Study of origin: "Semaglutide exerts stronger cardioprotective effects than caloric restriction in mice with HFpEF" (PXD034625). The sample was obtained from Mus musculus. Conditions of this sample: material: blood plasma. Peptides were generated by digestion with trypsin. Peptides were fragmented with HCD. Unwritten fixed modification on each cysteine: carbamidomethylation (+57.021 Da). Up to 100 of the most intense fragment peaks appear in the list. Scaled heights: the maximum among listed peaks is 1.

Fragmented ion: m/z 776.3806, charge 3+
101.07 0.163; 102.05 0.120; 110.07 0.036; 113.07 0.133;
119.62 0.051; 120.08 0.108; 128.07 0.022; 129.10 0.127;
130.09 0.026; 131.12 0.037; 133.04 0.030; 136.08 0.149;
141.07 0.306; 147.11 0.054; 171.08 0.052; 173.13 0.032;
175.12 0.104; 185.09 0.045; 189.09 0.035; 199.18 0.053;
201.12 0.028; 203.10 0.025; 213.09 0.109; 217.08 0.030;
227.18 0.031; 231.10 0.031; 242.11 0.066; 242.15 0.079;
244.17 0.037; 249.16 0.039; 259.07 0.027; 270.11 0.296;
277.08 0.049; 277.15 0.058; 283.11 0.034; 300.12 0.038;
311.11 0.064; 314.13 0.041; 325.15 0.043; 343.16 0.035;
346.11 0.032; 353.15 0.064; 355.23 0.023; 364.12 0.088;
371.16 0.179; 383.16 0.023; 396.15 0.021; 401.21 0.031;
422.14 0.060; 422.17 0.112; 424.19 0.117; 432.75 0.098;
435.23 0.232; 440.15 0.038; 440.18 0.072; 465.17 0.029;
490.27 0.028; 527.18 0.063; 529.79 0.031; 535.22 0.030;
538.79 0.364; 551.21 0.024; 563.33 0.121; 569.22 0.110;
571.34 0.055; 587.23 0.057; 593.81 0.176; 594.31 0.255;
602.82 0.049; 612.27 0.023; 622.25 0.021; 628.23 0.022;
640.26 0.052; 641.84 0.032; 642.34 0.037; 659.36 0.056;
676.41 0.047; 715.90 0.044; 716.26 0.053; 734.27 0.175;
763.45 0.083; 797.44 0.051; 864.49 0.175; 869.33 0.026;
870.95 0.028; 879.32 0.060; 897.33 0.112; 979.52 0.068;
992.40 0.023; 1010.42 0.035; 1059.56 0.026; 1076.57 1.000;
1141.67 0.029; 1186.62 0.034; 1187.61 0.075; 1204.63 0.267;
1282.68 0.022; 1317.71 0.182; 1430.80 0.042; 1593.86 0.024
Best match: (+26.02)-GGETSEM(+15.99)YLIQPDTSIKPYR - 90%
Monoisotopic mass: 2326.1151 Da; Explained intensity: 86%; Bonds covered: 16 of 19; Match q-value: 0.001
What each peak is: 175.12 (y1) | 435.23 (y3) | 563.33 (y4) | 676.41 (y5) | 763.45 (y6) | 864.49 (y7) | 432.75 (y7²⁺) | 979.52 (y8) | 490.27 (y8²⁺) | 1076.57 (y9) | 538.79 (y9²⁺) | 1204.63 (y10) | 602.82 (y10²⁺) | 1317.71 (y11) | 659.36 (y11²⁺) | 1430.80 (y12) | 715.90 (y12²⁺) | 1593.86 (y13) | 797.44 (y13²⁺) | 870.95 (y14²⁺) | 141.07 (b2) | 270.11 (b3) | 371.16 (b4) | 587.23 (b6) | 734.27 (b7) | 897.33 (b8) | 1010.42 (b9) | 529.79 (y9-H2O²⁺) | 1186.62 (y10-H2O) | 1187.61 (y10-NH3) | 593.81 (y10-H2O²⁺) | 594.31 (y10-NH3²⁺) | 353.15 (b4-H2O) | 440.18 (b5-H2O) | 569.22 (b6-H2O) | 716.26 (b7-H2O) | 879.32 (b8-H2O) | 992.40 (b9-H2O) | 113.07 (a2) | 242.11 (a3) | 343.16 (a4) | 869.33 (a8) | 171.08 (internal TS-H2O) | 173.13 (internal SI-CO) | 185.09 (internal PD-CO) | 189.09 (internal TS) | 199.18 (internal LI-CO) | 201.12 (internal SI) | 203.10 (internal ET-CO) | 213.09 (internal PD) | 217.08 (internal SE) | 227.18 (internal LI) | 231.10 (internal ET) | 242.15 (internal IQ) | 249.16 (internal YL-CO) | 259.07 (internal EM(+15.99)-H2O) | 277.08 (internal EM(+15.99)) | 277.15 (internal YL) | 283.11 (internal M(+15.99)Y-CO) | 311.11 (internal M(+15.99)Y) | 314.13 (internal PDT) | 346.11 (internal SEM(+15.99)-H2O) | 355.23 (internal LIQ) | 364.12 (internal SEM(+15.99)) | 422.14 (internal EM(+15.99)Y-H2O) | 424.19 (internal M(+15.99)YL) | 440.15 (internal EM(+15.99)Y) | 465.17 (internal TSEM(+15.99)) | 527.18 (internal SEM(+15.99)Y) | 642.34 (internal PDTSIK) | 101.07 (immonium Q) | 102.05 (immonium E) | 136.08 (immonium Y)